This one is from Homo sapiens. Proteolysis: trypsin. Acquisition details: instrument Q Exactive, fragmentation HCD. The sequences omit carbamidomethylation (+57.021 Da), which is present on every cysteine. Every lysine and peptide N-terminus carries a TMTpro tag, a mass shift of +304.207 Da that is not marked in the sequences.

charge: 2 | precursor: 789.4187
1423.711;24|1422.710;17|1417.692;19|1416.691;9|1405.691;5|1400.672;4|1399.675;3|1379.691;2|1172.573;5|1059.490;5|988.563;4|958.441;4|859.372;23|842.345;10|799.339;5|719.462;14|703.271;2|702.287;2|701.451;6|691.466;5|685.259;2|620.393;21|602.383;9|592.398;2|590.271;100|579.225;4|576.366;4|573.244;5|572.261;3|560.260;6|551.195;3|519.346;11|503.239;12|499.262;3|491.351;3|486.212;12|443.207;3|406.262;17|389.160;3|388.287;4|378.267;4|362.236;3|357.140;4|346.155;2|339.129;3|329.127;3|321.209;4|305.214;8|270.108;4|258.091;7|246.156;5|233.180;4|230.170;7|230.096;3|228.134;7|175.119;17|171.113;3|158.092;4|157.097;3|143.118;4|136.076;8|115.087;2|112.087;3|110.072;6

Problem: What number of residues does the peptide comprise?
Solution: A total of 12 residues.

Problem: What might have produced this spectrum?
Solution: TLTVPGDSPCAR
Confidence: 0.99

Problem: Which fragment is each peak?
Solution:
- y1, 175.12
- y2, 246.16
- y4, 503.24
- y5, 590.27
- y8, 859.37
- y9, 958.44
- y10, 1059.49
- y11, 1172.57
- b1, 406.26
- b2, 519.35
- b3, 620.39
- b4, 719.46
- b7, 988.56
- y1-NH3, 158.09
- y3-NH3, 389.16
- y4-NH3, 486.21
- y5-H2O, 572.26
- y5-NH3, 573.24
- y8-NH3, 842.35
- b3-H2O, 602.38
- b4-H2O, 701.45
- a1, 378.27
- a2, 491.35
- a3, 592.40
- a4, 691.47
- int. PC-CO, 230.10
- int. PC, 258.09
- int. PGD, 270.11
- int. PCA, 329.13
- int. PGDS, 357.14
- immonium R-NH3, 112.09
- intact tag, 305.21

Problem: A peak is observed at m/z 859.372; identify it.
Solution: m/z 859.372 is due to y8, that is, the last 8 residues (PGDSPCAR), charge 1+.

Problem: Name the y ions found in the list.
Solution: y1, y2, y4, y5, y8, y9, y10 and y11.

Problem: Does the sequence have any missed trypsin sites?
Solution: Count: 0.